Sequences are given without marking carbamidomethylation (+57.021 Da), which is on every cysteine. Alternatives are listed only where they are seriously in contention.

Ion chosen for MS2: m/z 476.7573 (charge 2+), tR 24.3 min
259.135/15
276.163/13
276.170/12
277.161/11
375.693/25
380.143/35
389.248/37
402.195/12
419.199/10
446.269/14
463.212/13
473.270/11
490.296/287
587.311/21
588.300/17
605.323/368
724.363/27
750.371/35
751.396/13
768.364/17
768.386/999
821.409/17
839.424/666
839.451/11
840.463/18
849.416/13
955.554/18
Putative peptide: IAYDTLTR
Confidence: very strong
PTMs: none
Elemental formula: C42H69N11O14
Calculated monoisotopic mass: 951.5025 Da
Cleavages seen: 5 of 7
From protein: Uncharacterized protein (CCNA_01026, A0A0H3C6A8)
Taxon: Caulobacter vibrioides
Observed mass: 951.500 Da
Peptide ends: one end was not made by the enzyme
Explained peaks:
259.135/15 "none"
276.163/13 "none"
276.170/12 "none"
277.161/11 "none"
375.693/25 "y6-H2O^2"
380.143/35 "int YDT"
389.248/37 "y3"
402.195/12 "none"
419.199/10 "none"
446.269/14 "none"
463.212/13 "b4"
473.270/11 "y4-NH3"
490.296/287 "y4"
587.311/21 "y5-H2O"
588.300/17 "y5-NH3"
605.323/368 "y5"
724.363/27 "none"
750.371/35 "y6-H2O"
751.396/13 "none"
768.364/17 "none"
768.386/999 "y6"
821.409/17 "y7-H2O"
839.424/666 "y7"
839.451/11 "none"
840.463/18 "none"
849.416/13 "none"
955.554/18 "none"

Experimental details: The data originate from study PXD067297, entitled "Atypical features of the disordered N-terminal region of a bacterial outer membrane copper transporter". Sample species: Caulobacter vibrioides NA1000. Recorded for this sample: strain: NA1000; medium: PYE. Digestion was done with trypsin. Acquisition instrument: timsTOF Pro.